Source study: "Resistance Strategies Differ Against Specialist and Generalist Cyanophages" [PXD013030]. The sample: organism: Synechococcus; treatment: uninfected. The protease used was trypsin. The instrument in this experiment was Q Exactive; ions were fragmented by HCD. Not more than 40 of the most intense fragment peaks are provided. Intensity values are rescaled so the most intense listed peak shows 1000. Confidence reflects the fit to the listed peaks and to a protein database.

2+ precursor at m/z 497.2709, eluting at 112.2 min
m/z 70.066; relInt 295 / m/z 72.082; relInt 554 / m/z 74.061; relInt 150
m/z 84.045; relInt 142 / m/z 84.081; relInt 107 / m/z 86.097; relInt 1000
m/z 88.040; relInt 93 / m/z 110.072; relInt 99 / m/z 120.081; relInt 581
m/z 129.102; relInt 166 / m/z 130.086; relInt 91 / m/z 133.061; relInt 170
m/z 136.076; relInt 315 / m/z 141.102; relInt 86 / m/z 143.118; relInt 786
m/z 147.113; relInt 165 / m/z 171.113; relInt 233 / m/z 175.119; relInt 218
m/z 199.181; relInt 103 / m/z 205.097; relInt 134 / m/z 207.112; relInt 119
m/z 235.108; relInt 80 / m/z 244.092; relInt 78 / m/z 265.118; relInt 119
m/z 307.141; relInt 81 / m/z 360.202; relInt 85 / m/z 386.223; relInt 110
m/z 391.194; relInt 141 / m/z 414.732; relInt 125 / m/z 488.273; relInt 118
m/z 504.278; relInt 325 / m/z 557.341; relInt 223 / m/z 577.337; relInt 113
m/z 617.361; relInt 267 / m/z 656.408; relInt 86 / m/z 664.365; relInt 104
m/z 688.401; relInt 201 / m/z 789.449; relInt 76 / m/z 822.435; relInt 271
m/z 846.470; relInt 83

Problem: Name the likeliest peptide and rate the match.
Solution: FGTAILSER
ID confidence: firm

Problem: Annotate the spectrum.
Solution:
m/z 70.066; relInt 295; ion none / m/z 72.082; relInt 554; ion none / m/z 74.061; relInt 150; ion imm. T
m/z 84.045; relInt 142; ion imm. E-H2O / m/z 84.081; relInt 107; ion none / m/z 86.097; relInt 1000; ion imm. L/I
m/z 88.040; relInt 93; ion none / m/z 110.072; relInt 99; ion none / m/z 120.081; relInt 581; ion imm. F
m/z 129.102; relInt 166; ion none / m/z 130.086; relInt 91; ion none / m/z 133.061; relInt 170; ion none
m/z 136.076; relInt 315; ion none / m/z 141.102; relInt 86; ion none / m/z 143.118; relInt 786; ion none
m/z 147.113; relInt 165; ion none / m/z 171.113; relInt 233; ion none / m/z 175.119; relInt 218; ion y1
m/z 199.181; relInt 103; ion none / m/z 205.097; relInt 134; ion b2 / m/z 207.112; relInt 119; ion none
m/z 235.108; relInt 80; ion none / m/z 244.092; relInt 78; ion none / m/z 265.118; relInt 119; ion none
m/z 307.141; relInt 81; ion none / m/z 360.202; relInt 85; ion none / m/z 386.223; relInt 110; ion y7-H2O^2
m/z 391.194; relInt 141; ion y3 / m/z 414.732; relInt 125; ion y8-H2O^2 / m/z 488.273; relInt 118; ion none
m/z 504.278; relInt 325; ion y4 / m/z 557.341; relInt 223; ion none / m/z 577.337; relInt 113; ion none
m/z 617.361; relInt 267; ion y5 / m/z 656.408; relInt 86; ion none / m/z 664.365; relInt 104; ion none
m/z 688.401; relInt 201; ion y6 / m/z 789.449; relInt 76; ion y7 / m/z 822.435; relInt 271; ion none
m/z 846.470; relInt 83; ion y8

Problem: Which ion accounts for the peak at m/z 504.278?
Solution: The peak at m/z 504.278 comes from y4, that is, the last 4 residues (LSER), charge 1+.

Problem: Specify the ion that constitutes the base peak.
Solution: The ion observed at m/z 86.097 is imm. L/I. It represents the immonium ion of leucine or isoleucine.

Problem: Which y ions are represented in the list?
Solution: y1, y3, y4, y5, y6, y7 and y8.